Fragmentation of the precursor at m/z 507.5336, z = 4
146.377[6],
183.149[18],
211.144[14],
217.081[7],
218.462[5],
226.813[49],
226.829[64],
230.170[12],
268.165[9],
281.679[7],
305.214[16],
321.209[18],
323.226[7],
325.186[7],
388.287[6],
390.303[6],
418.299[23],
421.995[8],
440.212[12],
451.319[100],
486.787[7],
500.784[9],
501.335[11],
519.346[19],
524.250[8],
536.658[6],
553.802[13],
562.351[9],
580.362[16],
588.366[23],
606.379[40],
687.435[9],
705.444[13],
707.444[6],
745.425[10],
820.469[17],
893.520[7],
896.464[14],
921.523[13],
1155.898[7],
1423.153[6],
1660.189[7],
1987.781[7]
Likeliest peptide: (+304.21)-ITSVDTPLGGDSEK(+304.21)
Confidence: 99%
Elemental formula: C75[13C]14H149N17[15N]4O31
Backbone bonds with an ion: 9 of 13
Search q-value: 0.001
Measured neutral mass: 2026.105 Da
Peaks accounted for: 451.319 is y(1) | 580.362 is y(2) | 896.464 is y(6) | 553.802 is y(8)^2 | 418.299 is b(1) | 519.346 is b(2) | 606.379 is b(3) | 705.444 is b(4) | 820.469 is b(5) | 921.523 is b(6) | 562.351 is y(2)-18 | 281.679 is y(2)-18^2 | 501.335 is b(2)-18 | 588.366 is b(3)-18 | 687.435 is b(4)-18 | 390.303 is a(1) | 893.520 is a(6) | 183.149 is internal PL-28 | 211.144 is internal PL | 217.081 is internal DT | 268.165 is internal PLG | 325.186 is internal PLGG | 440.212 is internal PLGGD | 305.214 is cleaved tag

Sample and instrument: Proteins were digested with trypsin. Instrument of acquisition: Orbitrap Fusion Lumos.